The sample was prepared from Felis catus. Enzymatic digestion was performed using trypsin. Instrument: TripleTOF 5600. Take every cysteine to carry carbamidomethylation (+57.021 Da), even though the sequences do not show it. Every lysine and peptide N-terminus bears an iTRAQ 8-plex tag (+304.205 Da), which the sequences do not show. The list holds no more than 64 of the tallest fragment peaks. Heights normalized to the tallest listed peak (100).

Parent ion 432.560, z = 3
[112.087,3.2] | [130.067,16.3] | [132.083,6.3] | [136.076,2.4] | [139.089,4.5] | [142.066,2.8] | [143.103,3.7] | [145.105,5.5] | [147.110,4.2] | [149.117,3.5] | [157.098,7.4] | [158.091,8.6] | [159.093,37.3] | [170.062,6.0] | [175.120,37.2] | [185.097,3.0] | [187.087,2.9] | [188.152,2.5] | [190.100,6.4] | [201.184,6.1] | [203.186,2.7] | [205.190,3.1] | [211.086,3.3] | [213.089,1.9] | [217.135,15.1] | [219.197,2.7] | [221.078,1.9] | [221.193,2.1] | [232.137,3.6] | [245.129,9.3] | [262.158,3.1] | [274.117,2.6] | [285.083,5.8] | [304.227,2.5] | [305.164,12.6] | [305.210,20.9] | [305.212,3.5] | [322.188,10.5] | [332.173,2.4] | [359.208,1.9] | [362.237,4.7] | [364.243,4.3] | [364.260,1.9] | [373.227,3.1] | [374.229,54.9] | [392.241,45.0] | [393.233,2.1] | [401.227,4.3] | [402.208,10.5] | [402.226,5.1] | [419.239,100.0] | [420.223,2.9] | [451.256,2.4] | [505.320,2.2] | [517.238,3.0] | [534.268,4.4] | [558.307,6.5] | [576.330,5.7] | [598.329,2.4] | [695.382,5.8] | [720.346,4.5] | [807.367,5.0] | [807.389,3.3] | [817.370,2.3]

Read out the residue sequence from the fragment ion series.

The precursor ion (m/z 432.560, charge 3+) has a neutral mass of 1294.658 Da.

In the y series, reading runs from the C-terminus and begins at water plus a proton (19.018):
y1 175.120: +156.102 = R
y2 322.188: +147.068 = F
y3 419.239: +97.051 = P
y4 534.268: +115.029 = D
y5 720.346: +186.078 = W
Whole peptide (MH+) minus the last y ion: 575.32 = tentatively D + R, after taking off the terminal +304.21, order unknown

b ladder, read from the N-terminal end, beginning with a proton (1.007):
b1 392.241: +391.234 = S with the terminal +304.21
b3 576.330: +184.089 = tentatively P + S, order unknown

Putting the steps together: S<gap 184.089>WDPFR. This is not a full sequence.

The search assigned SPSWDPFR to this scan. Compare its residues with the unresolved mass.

Gap 184.089 -> PS (184.085)
Whole peptide: calculated 1294.661 Da, measured 1294.658.

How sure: almost certain
Interpreted peaks: immonium R-NH3 (112.087), y1-NH3 (158.091), immonium W (159.093), y1 (175.120), internal PF-CO (217.135), internal PF (245.129), internal SW (274.117), y2-NH3 (305.164), whole tag (305.212), y2 (322.188), b1 (392.241), y3-H2O (401.227), y3-NH3 (402.208), y3 (419.239), y4-NH3 (517.238), y4 (534.268), b3 (576.330), y5 (720.346)